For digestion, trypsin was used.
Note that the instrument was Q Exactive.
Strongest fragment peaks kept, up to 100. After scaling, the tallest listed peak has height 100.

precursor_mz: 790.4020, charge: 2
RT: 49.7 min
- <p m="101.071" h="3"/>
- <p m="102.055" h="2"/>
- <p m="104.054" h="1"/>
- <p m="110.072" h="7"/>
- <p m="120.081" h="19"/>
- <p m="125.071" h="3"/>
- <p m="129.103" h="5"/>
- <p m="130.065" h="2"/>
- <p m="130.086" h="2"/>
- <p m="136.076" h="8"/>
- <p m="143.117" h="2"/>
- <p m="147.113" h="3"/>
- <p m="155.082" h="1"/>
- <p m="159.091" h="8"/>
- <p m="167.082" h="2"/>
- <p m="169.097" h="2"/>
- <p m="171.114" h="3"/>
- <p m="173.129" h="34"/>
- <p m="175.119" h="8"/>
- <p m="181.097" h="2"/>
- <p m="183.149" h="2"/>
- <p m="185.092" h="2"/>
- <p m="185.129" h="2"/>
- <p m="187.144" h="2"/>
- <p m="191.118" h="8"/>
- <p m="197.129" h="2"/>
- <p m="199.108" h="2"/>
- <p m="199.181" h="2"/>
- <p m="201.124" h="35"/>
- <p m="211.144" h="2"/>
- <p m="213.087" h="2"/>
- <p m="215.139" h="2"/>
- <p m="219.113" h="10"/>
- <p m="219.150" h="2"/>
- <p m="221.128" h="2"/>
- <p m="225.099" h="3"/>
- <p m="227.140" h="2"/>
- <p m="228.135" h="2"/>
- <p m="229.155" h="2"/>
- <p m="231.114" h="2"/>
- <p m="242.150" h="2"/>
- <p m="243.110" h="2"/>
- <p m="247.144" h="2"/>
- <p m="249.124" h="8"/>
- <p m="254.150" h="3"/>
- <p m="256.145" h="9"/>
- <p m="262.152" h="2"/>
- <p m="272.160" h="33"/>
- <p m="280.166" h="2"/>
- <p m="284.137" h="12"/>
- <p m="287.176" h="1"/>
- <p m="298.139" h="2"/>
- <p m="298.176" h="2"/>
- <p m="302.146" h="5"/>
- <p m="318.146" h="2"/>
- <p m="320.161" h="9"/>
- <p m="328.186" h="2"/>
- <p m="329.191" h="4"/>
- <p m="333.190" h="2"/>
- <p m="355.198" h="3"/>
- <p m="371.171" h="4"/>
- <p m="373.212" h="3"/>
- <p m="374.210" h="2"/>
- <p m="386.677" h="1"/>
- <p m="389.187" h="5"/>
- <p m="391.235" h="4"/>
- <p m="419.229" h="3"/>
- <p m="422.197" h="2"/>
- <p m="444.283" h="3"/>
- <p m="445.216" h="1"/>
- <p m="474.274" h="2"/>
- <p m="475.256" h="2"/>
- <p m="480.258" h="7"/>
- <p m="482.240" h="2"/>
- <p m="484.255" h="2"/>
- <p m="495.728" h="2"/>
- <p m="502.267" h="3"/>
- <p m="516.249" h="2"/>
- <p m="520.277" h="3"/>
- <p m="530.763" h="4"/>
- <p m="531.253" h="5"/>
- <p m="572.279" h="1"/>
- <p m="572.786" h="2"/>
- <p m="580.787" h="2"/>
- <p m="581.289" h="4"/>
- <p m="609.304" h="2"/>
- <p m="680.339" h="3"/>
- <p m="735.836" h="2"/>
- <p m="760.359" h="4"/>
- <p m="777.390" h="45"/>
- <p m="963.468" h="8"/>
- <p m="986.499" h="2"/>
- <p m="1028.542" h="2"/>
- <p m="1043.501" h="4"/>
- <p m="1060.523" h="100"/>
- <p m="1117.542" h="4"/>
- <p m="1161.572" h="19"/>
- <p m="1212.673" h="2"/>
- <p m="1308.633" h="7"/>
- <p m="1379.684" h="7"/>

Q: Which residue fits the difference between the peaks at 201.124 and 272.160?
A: Between the peaks lies a gap of 71.036, matching alanine (A), for which the residue mass is 71.037.

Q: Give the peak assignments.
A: imm(E) at 102.06; imm(F) at 120.08; imm(W) at 159.09; PA internal at 169.10; TP-CO internal at 171.11; a2 at 173.13; y1 at 175.12; TP-H2O internal at 181.10; IA internal at 185.13; AF-CO internal at 191.12; TP internal at 199.11; b2 at 201.12; AF internal at 219.11; FT-CO internal at 221.13; FT-H2O internal at 231.11; FT internal at 249.12; b3-H2O at 254.15; y2 at 262.15; b3 at 272.16; PAE internal at 298.14; AFT internal at 320.16; y3 at 333.19; a4 at 391.24; b4 at 419.23; y4 at 480.26; y8^2+ at 482.24; b5-H2O at 502.27; PAEFA internal at 516.25; b5 at 520.28; y9^2+ at 530.76; y10-H2O^2+ at 572.28; y10^2+ at 581.29; y5 at 609.30; y6 at 680.34; y7-NH3 at 760.36; y7 at 777.39; y8 at 963.47; y9-NH3 at 1043.50; y9 at 1060.52; y10 at 1161.57; y11 at 1308.63; y12 at 1379.68

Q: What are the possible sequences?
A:
1) SIAFTPWPAEFASR (0.99)

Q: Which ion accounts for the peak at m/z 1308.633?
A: The identity of the m/z 1308.633 peak is y11: the last 11 residues (FTPWPAEFASR), charge 1+.

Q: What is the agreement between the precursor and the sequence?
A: Computed m/z 790.3988, giving +4.0 ppm error.

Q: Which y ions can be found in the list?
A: y1, y2, y3, y4, y5, y6, y7, y8, y9, y10, y11 and y12.

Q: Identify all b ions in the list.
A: b2, b3, b4 and b5.